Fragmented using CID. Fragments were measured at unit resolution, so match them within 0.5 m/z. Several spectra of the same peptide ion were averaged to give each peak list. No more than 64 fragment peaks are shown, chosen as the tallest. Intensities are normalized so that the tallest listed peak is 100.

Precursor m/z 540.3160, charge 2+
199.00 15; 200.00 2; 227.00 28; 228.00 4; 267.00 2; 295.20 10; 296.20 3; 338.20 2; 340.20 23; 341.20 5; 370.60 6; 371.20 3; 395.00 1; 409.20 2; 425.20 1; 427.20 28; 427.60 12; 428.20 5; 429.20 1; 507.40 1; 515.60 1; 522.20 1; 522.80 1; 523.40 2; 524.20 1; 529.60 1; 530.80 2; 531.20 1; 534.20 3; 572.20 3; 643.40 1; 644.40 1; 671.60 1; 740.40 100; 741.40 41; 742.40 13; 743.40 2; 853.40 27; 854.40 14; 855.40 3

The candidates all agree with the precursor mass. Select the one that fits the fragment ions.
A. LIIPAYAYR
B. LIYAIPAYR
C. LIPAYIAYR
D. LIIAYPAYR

LIIPAYAYR, labeled A.

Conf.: 99%
Identified fragments:
740.40: y6
741.40: y6 iso1
427.20: y7++
227.00: b2
853.40: y7
340.20: b3
199.00: a2
854.40: y7 iso1
370.60: y6++
572.20: y4